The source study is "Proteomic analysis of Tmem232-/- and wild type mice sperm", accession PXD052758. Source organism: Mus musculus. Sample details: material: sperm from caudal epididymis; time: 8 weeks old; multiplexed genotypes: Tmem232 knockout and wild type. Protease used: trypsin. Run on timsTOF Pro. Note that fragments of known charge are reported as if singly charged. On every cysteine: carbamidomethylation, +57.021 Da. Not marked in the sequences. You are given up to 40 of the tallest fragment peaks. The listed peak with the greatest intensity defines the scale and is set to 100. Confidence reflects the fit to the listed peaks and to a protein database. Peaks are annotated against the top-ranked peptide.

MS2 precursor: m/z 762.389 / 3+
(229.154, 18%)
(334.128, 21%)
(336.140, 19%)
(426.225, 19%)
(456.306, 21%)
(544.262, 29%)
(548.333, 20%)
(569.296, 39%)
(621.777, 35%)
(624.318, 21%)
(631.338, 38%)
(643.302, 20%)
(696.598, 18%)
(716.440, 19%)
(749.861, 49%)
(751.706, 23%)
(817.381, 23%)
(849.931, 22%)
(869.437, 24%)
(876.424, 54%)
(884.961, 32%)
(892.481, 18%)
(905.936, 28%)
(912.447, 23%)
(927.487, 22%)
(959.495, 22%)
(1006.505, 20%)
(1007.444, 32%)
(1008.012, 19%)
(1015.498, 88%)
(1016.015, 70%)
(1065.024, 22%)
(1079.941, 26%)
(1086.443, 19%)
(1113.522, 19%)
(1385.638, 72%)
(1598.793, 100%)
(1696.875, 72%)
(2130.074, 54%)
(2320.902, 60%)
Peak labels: 876.424 y9 | 1385.638 y14 | 749.861 y15++ | 1696.875 y17 | 1015.498 y20++ | 1065.024 y21++ | 1006.505 y20-H2O++
Peptide: GVVN[Deamidated]FAVVITDGHVTGSPCGGIK
Probability correct: 0.75
Not ruled out: another sequence or form, probability 0.25
Neutral mass: 2284.145 Da